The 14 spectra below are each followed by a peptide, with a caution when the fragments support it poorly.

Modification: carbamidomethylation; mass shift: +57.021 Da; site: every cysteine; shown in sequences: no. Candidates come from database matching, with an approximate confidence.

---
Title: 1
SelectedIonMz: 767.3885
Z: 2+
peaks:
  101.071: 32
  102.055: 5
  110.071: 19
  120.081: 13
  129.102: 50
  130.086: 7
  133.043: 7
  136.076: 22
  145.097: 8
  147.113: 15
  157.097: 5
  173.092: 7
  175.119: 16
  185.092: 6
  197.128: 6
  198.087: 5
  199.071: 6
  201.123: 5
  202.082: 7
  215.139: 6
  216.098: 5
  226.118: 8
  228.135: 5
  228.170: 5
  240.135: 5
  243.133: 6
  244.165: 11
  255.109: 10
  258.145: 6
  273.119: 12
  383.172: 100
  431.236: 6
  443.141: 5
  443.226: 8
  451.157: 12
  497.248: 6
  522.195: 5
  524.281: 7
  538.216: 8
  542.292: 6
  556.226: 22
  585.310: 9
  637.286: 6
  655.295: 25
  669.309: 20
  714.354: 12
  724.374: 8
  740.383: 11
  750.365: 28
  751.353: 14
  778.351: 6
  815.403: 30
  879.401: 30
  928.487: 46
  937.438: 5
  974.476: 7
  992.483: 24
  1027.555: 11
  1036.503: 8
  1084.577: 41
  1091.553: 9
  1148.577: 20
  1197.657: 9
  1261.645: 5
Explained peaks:
175.119 y1 +R
431.236 y4 +ANA
778.351 y7 +EAM[+15.9949]
879.401 y8 +T
992.483 y9 +I
1091.553 y10 +V
1148.577 y11 +G
1261.645 y12 +L
273.119 b3 +GSQ
443.226 b5 +LG
542.292 b6 +V
585.310 y6-CH4SO
714.354 y7-CH4SO
815.403 y8-CH4SO
928.487 y9-CH4SO
974.476 y9-H2O
1027.555 y10-CH4SO
1084.577 y11-CH4SO
1197.657 y12-CH4SO
255.109 b3-H2O
524.281 b6-H2O
101.071 imm. Q
102.055 imm. E
Peptide call: GSQLGVITEAM[+15.9949]ANAR
Estimated probability: 0.99
Theoretical neutral mass: 1532.7617 Da | Order not fixed by the main ion series: G1-Q3, E9-M11, A12-A14

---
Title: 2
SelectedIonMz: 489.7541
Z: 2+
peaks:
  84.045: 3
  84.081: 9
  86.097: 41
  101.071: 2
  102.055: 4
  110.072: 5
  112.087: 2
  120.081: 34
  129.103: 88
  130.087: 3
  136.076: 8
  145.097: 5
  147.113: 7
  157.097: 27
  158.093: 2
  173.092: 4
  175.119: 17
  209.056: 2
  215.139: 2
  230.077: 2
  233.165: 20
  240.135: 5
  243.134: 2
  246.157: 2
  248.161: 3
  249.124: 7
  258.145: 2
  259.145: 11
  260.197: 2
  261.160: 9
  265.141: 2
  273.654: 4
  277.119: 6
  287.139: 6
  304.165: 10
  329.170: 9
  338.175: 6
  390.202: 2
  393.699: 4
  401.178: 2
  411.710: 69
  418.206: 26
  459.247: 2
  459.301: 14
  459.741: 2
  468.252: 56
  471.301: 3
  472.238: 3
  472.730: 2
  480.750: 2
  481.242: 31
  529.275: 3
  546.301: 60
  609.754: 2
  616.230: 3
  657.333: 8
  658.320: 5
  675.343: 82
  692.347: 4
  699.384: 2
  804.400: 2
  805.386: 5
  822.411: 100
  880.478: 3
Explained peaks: none made
Peptide call: unknown

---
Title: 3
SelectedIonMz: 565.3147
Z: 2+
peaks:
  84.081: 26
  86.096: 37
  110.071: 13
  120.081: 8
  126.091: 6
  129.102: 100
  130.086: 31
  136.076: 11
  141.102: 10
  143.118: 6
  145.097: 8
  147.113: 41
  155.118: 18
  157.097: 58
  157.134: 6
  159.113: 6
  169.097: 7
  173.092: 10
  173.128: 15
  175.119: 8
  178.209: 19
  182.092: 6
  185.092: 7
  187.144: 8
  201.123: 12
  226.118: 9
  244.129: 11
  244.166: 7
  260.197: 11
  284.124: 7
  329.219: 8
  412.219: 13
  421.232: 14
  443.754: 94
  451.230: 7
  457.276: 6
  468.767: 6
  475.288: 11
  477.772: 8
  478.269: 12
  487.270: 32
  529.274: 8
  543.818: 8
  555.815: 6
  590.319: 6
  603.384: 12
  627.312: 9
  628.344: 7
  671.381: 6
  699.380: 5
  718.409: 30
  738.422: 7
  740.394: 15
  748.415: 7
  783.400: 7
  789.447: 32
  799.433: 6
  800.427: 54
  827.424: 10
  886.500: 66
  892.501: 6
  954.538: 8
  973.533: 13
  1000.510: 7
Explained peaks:
147.113 y1 +K
718.409 y6
284.124 b3 +PN[+0.9840]A
412.219 b4 +K
627.312 b6 +TN
740.394 b7 +I
129.102 y1-H2O
130.086 y1-NH3
185.092 a2
84.081 imm. K-NH3
86.096 imm. L/I
Peptide call: PN[+0.9840]AKTNIN[+0.9840]KK
Estimated probability: 0.90
Next best: PN[+0.9840]AKTN[+0.9840]INKK 0.05
Localization is not certain.
Theoretical neutral mass: 1128.6139 Da | Order not fixed by the main ion series: P1-A3, T5-N6, N8-K9

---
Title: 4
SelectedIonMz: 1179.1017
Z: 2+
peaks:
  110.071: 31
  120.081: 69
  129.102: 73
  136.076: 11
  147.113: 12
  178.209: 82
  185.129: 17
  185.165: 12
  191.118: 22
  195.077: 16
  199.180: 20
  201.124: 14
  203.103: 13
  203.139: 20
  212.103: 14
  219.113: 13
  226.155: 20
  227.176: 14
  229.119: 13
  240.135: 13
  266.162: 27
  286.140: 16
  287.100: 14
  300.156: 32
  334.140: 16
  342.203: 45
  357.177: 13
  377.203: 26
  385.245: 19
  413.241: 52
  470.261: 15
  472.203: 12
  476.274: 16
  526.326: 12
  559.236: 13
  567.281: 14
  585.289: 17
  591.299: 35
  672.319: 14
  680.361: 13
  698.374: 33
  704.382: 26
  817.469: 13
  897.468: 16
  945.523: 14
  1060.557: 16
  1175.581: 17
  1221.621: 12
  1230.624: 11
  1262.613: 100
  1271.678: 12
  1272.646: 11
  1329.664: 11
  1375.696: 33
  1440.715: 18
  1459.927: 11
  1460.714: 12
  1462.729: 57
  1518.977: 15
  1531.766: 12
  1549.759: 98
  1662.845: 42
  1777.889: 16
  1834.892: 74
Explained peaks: none made
Peptide call: no reliable match

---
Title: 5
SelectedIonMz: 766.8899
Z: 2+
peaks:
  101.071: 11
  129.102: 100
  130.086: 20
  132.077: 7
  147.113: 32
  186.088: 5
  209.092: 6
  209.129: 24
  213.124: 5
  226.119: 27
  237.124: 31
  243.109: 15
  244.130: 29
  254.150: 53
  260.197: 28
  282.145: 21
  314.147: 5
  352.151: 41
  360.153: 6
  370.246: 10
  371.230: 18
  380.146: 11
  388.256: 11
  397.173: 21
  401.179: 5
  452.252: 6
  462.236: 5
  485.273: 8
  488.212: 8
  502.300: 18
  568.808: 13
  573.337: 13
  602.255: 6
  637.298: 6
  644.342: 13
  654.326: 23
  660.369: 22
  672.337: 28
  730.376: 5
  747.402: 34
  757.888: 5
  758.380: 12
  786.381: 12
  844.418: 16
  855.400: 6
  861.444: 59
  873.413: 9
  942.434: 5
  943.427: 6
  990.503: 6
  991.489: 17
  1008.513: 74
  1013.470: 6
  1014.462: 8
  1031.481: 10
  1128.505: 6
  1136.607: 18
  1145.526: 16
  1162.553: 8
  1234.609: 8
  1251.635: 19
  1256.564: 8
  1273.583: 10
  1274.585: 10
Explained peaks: none made
Peptide call: no confident match

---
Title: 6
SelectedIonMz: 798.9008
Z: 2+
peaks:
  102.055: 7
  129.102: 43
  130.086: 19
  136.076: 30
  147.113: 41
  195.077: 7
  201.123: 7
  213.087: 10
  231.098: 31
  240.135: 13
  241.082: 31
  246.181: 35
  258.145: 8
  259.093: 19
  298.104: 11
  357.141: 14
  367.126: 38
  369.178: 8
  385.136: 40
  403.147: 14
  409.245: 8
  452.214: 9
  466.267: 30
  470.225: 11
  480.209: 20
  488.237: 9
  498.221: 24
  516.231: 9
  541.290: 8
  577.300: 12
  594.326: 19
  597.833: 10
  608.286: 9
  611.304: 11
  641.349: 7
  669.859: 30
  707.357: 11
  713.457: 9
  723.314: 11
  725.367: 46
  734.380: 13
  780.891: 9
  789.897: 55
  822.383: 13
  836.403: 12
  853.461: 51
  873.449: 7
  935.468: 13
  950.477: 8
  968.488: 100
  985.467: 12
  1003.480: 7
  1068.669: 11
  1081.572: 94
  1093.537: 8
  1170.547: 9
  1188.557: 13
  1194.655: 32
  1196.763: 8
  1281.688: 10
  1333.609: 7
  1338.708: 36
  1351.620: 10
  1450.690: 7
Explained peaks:
147.113 y1 +K
246.181 y2 +V
968.488 y8
1081.572 y9 +L
541.290 y9 2+
241.082 b2 +[-18.0106]-EE
369.178 b3 +K
516.231 b4 +F
1351.620 b11
1450.690 b12 +V
129.102 y1-H2O
130.086 y1-NH3
822.383 y7-H2O
950.477 y8-H2O
1338.708 y11-H2O
669.859 y11-H2O 2+
734.380 y12-H2O 2+
498.221 b4-H2O
611.304 b5-H2O
1333.609 b11-H2O
213.087 a2
789.897 prec-H2O 2+
240.135 internal-EK-H2O
258.145 internal-EK
102.055 imm. E
Peptide call: [-18.0106]-EEKFLKENLS[+79.9663]AVK
Estimated probability: 0.90
Theoretical neutral mass: 1595.7960 Da | Order not fixed by the main ion series: E1-E2, K6-A11

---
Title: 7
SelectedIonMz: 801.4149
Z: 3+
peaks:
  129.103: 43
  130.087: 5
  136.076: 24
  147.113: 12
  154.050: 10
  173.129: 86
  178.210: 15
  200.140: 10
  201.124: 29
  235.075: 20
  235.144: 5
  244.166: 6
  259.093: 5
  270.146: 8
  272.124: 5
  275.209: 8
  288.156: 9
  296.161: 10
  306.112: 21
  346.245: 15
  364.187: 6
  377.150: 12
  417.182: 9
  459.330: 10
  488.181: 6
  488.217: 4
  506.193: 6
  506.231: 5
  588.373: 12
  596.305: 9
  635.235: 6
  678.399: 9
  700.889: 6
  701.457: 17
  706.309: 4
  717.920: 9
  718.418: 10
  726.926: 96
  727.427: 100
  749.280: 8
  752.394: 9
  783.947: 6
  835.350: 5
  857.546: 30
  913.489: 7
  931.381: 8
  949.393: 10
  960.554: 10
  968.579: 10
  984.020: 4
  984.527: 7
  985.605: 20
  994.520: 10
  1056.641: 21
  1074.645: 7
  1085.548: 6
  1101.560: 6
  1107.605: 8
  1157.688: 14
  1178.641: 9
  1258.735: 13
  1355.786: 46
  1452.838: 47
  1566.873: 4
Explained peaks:
147.113 y1 +K
275.209 y2 +K
346.245 y3 +A
459.330 y4 +I
588.373 y5 +E
701.457 y6 +L
857.546 y8 +GV
985.605 y9 +Q
1056.641 y10 +A
1157.688 y11 +T
1258.735 y12 +T
1355.786 y13 +P
678.399 y13 2+
1452.838 y14 +P
726.926 y14 2+
1566.873 y15 +N
783.947 y15 2+
984.020 y19 2+
201.124 b2 +TV
288.156 b3 +S
506.231 b5 +M[+15.9949]A
706.309 b7 +AE
835.350 b8 +E
949.393 b9 +N
129.103 y1-H2O
130.087 y1-NH3
968.579 y9-NH3
717.920 y14-H2O 2+
718.418 y14-NH3 2+
270.146 b3-H2O
417.182 b4-H2O
488.217 b5-H2O
931.381 b9-H2O
173.129 a2
200.140 internal-AK
235.075 internal-SM[+15.9949]
259.093 internal-EE
272.124 internal-AAE
296.161 internal-PPT
306.112 internal-SM[+15.9949]A
377.150 internal-SM[+15.9949]AA
596.305 internal-PPTTAQ
727.427 y14 2+ isotope
984.527 y19 2+ isotope
Peptide call: TVSM[+15.9949]AAEENPPTTAQGVLEIAKK isolated at M+1
Estimated probability: 0.99
Theoretical neutral mass: 2400.2206 Da | Order not fixed by the main ion series: T1-V2, A6-E7, G16-V17

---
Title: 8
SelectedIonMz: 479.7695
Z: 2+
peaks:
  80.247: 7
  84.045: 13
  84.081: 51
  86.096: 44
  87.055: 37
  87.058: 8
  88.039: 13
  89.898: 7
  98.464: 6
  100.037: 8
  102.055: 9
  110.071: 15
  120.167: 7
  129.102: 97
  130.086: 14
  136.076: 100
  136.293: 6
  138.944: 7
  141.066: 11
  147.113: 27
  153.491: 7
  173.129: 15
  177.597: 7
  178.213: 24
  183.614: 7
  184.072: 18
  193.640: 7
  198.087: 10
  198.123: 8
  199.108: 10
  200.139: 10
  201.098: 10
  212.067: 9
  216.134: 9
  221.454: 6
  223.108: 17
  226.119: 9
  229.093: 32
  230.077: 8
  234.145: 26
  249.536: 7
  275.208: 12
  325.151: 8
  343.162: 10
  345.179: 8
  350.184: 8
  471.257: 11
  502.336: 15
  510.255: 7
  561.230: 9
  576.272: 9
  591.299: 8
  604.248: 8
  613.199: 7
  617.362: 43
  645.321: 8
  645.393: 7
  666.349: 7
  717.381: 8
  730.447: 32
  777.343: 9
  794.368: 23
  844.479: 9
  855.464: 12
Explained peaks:
147.113 y1 +K
275.208 y2 +K
502.336 y4 +LN
617.362 y5 +N[+0.9840]
730.447 y6 +L
129.102 y1-H2O
130.086 y1-NH3
84.081 imm. K-NH3
86.096 imm. L/I
87.055 imm. N
Peptide call: [+42.0106]-ANLN[+0.9840]LNKK isolated at M+1
Estimated probability: 0.70
Next best: [+42.0106]-AN[+0.9840]LN[+0.9840]LNKK 0.20
Deamidation and a 13C precursor both add about 1 Da.

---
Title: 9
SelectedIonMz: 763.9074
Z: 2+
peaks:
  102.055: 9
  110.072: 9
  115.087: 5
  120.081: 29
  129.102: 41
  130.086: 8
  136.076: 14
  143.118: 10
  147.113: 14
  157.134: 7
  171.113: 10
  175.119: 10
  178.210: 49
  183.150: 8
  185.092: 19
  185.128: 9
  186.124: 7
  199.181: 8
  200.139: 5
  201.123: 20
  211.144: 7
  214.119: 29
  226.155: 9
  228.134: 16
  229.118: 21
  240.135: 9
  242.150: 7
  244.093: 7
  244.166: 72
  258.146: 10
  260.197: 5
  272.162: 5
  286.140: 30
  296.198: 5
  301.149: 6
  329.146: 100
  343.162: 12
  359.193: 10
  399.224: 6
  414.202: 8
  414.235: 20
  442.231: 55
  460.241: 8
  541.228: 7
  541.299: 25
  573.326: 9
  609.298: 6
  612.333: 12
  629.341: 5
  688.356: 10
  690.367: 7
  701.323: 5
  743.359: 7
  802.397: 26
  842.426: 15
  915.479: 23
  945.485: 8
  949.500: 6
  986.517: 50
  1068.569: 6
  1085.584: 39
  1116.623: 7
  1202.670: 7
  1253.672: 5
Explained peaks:
147.113 y1 +K
244.166 y2 +P
359.193 y3 +D
460.241 y4 +T
573.326 y5 +L
688.356 y6 +D
802.397 y7 +N
915.479 y8 +I
986.517 y9 +A
1085.584 y10 +V
129.102 y1-H2O
130.086 y1-NH3
226.155 y2-H2O
442.231 y4-H2O
185.128 a2
343.162 internal-IND
399.224 internal-DIVA
414.202 internal-AIND
Peptide call: [+42.0106]-GIDIVAINDLTDPK isolated at M+1
Estimated probability: 0.90
Theoretical neutral mass: 1524.8035 Da | Order not fixed by the main ion series: G1-I4

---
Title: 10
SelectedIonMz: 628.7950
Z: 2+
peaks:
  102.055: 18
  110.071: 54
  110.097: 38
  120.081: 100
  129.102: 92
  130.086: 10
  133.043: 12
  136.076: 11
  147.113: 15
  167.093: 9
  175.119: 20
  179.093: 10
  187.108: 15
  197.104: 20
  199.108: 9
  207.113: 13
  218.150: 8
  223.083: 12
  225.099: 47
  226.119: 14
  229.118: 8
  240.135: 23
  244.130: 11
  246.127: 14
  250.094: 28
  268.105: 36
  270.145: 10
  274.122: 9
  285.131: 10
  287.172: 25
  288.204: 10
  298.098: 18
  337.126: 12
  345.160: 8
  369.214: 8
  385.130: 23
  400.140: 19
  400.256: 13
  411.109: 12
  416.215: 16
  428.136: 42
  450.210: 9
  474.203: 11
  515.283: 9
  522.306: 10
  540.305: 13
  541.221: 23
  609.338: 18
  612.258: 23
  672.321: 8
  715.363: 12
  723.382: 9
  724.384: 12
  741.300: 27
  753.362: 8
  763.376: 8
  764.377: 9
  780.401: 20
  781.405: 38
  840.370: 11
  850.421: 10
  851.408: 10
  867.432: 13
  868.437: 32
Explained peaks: none made
Peptide call: no reliable match

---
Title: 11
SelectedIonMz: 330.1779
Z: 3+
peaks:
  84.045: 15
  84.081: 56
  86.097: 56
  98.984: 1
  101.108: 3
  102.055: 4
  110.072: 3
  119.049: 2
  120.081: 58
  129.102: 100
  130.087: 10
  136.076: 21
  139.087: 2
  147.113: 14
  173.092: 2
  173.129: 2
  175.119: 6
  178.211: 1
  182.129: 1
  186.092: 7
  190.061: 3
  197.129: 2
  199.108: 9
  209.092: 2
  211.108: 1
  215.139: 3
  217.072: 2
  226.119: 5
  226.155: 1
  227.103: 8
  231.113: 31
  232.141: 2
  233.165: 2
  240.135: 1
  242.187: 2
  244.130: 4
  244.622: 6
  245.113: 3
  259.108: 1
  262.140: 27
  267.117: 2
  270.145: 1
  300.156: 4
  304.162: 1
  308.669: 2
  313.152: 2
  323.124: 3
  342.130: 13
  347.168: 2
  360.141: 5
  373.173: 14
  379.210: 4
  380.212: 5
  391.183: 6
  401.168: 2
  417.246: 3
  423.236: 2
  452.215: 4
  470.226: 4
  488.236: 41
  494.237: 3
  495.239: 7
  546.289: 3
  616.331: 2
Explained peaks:
147.113 y1 +K
262.140 y2 +D
391.183 y3 +E
488.236 y4 +P
244.622 y4 2+
616.331 y5 +K
308.669 y5 2+
259.108 b2 +[-18.0106]-EF
129.102 y1-H2O
130.087 y1-NH3
244.130 y2-H2O
245.113 y2-NH3
373.173 y3-H2O
470.226 y4-H2O
300.156 y5-NH3 2+
84.045 a1
231.113 a2
199.108 internal-PE-CO
209.092 internal-PE-H2O
226.155 internal-KP
227.103 internal-PE
242.187 internal-LK
342.130 internal-PED
84.081 imm. K-NH3
86.097 imm. L/I
101.108 imm. K
102.055 imm. E
120.081 imm. F
Peptide call: [-18.0106]-EFLKPEDK isolated at M+1
Estimated probability: 0.99
Theoretical neutral mass: 986.5073 Da | Order not fixed by the main ion series: E1-F2

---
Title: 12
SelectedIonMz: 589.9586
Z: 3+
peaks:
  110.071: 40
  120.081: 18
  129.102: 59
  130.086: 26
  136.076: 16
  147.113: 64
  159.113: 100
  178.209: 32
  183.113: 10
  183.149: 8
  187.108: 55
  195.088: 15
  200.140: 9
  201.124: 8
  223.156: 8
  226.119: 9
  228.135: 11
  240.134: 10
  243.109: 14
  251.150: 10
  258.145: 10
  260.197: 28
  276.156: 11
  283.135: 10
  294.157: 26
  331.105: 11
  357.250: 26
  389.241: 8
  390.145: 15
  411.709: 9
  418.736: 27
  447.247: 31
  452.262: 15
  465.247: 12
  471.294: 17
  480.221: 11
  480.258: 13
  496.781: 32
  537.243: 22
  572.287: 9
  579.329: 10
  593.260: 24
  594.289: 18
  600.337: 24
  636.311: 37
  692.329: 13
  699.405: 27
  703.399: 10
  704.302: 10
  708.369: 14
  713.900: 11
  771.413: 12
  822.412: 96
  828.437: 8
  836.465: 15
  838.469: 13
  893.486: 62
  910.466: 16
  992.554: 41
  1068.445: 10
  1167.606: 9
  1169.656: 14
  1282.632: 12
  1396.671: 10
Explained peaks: none made
Peptide call: not identified

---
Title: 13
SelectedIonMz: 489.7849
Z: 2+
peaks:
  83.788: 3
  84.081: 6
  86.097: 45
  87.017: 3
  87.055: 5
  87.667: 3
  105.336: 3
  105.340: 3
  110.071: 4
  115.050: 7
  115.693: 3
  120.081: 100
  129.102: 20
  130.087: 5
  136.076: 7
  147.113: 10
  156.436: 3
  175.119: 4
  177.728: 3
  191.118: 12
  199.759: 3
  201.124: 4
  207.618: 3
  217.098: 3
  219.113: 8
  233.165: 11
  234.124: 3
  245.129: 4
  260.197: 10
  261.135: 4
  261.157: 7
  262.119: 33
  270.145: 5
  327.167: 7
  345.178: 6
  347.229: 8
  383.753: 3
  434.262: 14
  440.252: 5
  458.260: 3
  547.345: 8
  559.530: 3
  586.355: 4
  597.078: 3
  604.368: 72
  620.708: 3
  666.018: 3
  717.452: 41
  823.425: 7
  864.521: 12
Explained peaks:
147.113 y1 +K
260.197 y2 +L
347.229 y3 +S
434.262 y4 +S
547.345 y5 +L
604.368 y6 +G
717.452 y7 +I
864.521 y8 +F
129.102 y1-H2O
130.087 y1-NH3
586.355 y6-H2O
201.124 internal-LS
233.165 internal-FI-CO
261.157 internal-FI
345.178 internal-GLSS
84.081 imm. K-NH3
86.097 imm. L/I
120.081 imm. F
Peptide call: [+42.0106]-AFIGLSSLK isolated at M+1
Estimated probability: 0.90
Theoretical neutral mass: 976.5593 Da | Order not fixed by the main ion series: none

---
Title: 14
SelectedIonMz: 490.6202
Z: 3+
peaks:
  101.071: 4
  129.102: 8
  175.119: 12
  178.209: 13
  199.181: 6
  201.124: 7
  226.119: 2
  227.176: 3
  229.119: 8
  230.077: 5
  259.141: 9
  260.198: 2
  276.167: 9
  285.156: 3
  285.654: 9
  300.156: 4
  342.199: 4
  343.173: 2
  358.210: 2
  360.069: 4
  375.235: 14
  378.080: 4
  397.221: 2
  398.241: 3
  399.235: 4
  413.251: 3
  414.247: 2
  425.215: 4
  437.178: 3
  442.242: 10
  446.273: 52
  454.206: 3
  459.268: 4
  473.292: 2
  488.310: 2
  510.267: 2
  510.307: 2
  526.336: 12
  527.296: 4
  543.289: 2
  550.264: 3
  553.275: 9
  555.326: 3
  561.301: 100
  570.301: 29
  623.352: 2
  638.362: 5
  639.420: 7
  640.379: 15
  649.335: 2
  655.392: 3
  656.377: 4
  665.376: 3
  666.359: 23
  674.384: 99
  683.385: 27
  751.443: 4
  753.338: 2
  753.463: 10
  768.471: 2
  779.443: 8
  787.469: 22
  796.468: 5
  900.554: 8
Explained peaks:
175.119 y1 +R
276.167 y2 +T
375.235 y3 +V
446.273 y4 +A
561.301 y5 +D
674.384 y6 +L
787.469 y7 +L
900.554 y8 +L
259.141 y2-NH3
358.210 y3-NH3
543.289 y5-H2O
656.377 y6-H2O
199.181 internal-LL-CO
201.124 internal-VT
227.176 internal-LL
229.119 internal-LD
285.156 internal-GVQ
300.156 internal-LDA
342.199 internal-LLD
398.241 internal-GVQL
413.251 internal-KGVQ
101.071 imm. Q
Peptide call: [+42.0106]-N[+0.9840]KGVQLLLDAVTR
Estimated probability: 0.90
Theoretical neutral mass: 1468.8249 Da | Order not fixed by the main ion series: N1-Q5

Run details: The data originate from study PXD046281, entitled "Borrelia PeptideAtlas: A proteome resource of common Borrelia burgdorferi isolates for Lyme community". The material is from Borreliella burgdorferi. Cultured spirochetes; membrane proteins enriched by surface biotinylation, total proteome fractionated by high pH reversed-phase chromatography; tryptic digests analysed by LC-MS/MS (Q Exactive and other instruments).